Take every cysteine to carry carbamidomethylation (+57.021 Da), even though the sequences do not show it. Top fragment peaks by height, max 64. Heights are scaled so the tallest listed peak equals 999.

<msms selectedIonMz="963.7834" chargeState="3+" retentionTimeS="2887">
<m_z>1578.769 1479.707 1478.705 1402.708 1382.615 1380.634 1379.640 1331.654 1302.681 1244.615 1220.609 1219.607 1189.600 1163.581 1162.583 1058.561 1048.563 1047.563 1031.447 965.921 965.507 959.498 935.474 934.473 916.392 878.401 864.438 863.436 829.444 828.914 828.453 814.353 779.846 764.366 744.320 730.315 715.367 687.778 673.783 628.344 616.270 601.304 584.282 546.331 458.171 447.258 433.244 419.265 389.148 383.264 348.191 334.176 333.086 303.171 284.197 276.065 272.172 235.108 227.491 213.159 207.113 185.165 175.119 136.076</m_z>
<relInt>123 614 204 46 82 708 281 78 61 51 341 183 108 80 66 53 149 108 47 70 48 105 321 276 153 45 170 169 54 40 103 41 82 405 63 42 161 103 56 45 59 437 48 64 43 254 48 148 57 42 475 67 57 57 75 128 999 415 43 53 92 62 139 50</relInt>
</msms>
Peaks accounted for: 175.119 (y1), 272.172 (y2), 628.344 (y6), 715.367 (y7), 828.453 (y8), 959.498 (y9), 1058.561 (y10), 1244.615 (y12), 1331.654 (y13), 1402.708 (y14), 276.065 (b2), 389.148 (b3), 687.778 (b11²⁺), 744.320 (b12²⁺), 779.846 (b13²⁺), 916.392 (b16²⁺), 965.921 (b17²⁺), 1031.447 (b18²⁺), 458.171 (b4-H2O), 814.353 (b14-H2O²⁺), 136.076 (Imm-Y)
Best match: CDLSYLHTSHCLASGEVMISALGDPR
ID confidence: 99%
Runners-up: none close
Chemical formula: C121H193N35O41S3
Calculated mass: 2888.3255 Da
Precursor mass error: +1.0 ppm
Matched intensity: 27%
Bond coverage: 13 of 25
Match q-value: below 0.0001
Protein's organism: Bos taurus
Observed mass: 2888.328 Da
Stretches of unproven order: C1-D2, S4-C11, G15-E16, A21-D24

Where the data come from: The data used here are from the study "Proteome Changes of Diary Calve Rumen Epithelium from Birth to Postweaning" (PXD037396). Material from Bos taurus was analysed. Recorded for this sample: strain: Holstein; material: rumen epithelium. enzyme=trypsin. Mass spectrometer: Q Exactive HF. Fragmentation method: HCD.